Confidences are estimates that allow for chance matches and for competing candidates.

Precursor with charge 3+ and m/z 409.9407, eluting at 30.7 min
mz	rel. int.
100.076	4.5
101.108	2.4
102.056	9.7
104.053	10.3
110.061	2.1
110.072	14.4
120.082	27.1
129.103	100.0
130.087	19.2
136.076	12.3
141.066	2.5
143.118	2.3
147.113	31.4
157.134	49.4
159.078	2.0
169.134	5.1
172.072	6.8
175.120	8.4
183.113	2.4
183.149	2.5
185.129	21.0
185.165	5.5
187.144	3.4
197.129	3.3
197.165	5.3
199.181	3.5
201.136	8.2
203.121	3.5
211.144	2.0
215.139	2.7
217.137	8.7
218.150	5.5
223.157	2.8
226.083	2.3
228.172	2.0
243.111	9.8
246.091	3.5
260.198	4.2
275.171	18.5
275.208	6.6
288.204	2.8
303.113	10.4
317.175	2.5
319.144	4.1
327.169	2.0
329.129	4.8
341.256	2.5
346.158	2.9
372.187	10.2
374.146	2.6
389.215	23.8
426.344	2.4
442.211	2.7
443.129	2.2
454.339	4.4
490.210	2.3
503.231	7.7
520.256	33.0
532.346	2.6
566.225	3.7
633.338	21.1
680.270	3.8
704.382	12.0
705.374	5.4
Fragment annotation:
y1 +K 147.113
y2 +K 275.208
y5 +SAV 532.346
b2 +KV 228.172
b3 +L 341.256
b4 +I 454.339
y1-H2O 129.103
y1-NH3 130.087
b2-NH3 211.144
a1 101.108
a4 426.344
imm(E) 102.056
Possible peptides:
#1 KVLILESAVKK	0.90
Modifications: none
Monoisotopic mass: 1226.7962 Da
Bonds covered: 6 of 10
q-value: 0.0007
Source protein: Large ribosomal subunit protein uL4 (rplD, A0A0B7H216)
Position in protein: 190-200
Order not fixed by the main ion series: K1-V2, L5-E6, S7-V9
Another precursor seems to contribute: LAIMNGAK/2 at m/z 409.24, with b2 185.129, y2 218.150, y3 275.171, y4 389.215, y5 520.256, y6 633.338

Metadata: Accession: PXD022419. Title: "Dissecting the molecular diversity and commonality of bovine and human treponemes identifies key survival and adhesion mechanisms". Digest: trypsin. Spectrometer: Q Exactive.